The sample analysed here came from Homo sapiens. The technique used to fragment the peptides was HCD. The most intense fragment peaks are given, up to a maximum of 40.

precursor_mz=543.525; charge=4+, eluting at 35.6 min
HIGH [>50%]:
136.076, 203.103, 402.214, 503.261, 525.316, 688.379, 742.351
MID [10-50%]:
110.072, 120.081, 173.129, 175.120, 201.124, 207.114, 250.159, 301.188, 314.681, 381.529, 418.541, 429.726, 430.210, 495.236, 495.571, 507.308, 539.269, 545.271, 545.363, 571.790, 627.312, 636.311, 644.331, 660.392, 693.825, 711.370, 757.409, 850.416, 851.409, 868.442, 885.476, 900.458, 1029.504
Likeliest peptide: RPLGTYPDEHFTEEAPRR - 99%
PTMs: none
Formula: C95H143N29O30
Monoisotopic mass: 2170.0556 Da
Explained intensity: 57%
Bonds covered: 10 of 17
Precursor neutral mass: 2170.071 Da
Order not fixed by the main ion series: R1-T5, T12-E13, A15-R17
Annotation: 110.07 = immonium H | 120.08 = immonium F | 136.08 = immonium Y | 175.12 = y(1)+ | 250.16 = y(4)++ | 314.68 = y(5)++ | 381.53 = y(9)+++ | 429.73 = y(7)++ | 495.24 = y(12)+++ | 495.57 = y(12)+++ isotope | 503.26 = y(8)++ | 507.31 = b(5)-H2O+ | 525.32 = b(5)+ | 539.27 = precursor-NH3++++ | 571.79 = y(9)++ | 627.31 = y(10)-H2O++ | 636.31 = y(10)++ | 688.38 = b(6)+ | 693.83 = y(11)++ | 742.35 = y(12)++ | 900.46 = b(8)+ | 1029.50 = b(9)+